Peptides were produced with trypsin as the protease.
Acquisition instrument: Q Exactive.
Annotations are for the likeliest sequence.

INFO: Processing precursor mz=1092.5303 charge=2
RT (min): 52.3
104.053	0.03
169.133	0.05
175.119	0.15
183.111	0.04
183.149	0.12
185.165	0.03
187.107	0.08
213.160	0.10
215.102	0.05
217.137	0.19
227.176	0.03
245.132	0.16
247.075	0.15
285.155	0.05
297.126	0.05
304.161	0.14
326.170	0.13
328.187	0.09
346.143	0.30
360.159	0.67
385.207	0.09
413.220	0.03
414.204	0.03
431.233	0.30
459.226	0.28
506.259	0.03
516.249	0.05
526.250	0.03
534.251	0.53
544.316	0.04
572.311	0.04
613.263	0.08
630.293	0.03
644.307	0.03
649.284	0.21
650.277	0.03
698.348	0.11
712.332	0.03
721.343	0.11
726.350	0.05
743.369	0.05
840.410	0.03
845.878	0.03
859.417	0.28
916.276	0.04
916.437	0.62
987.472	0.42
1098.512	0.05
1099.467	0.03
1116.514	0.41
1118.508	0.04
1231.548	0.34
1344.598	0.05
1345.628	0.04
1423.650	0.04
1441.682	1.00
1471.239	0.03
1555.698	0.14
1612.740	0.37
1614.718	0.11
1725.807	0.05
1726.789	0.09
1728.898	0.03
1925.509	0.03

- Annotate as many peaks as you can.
  1441.682 y13, 360.159 b3, 916.437 y8, 534.251 y4, 987.472 y9, 1116.514 y10, 1612.740 y15, 1231.548 y11, 346.143 internal MDV, 431.233 a4, 859.417 y7, 459.226 b4, 649.284 y5, 217.137 a2, 245.132 b2, 175.119 y1, 247.075 internal MD, 304.161 y2, 326.170 internal PID, 721.343 y13++, 213.160 internal VL, 328.187 internal DVL, 385.207 internal DVLG, 187.107 internal DV-CO, 1098.512 y10-H2O, 726.350 b7-NH3, 285.155 internal LGN, 215.102 internal DV, 743.369 b7, 572.311 b5, 544.316 a5, 712.332 y13-H2O++, 185.165 internal VL-CO, 104.053 Imm-M, 526.250 internal PIDEA

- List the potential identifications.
  IMDVLGNPIDEAGPIDTEER
Est. probability: 99%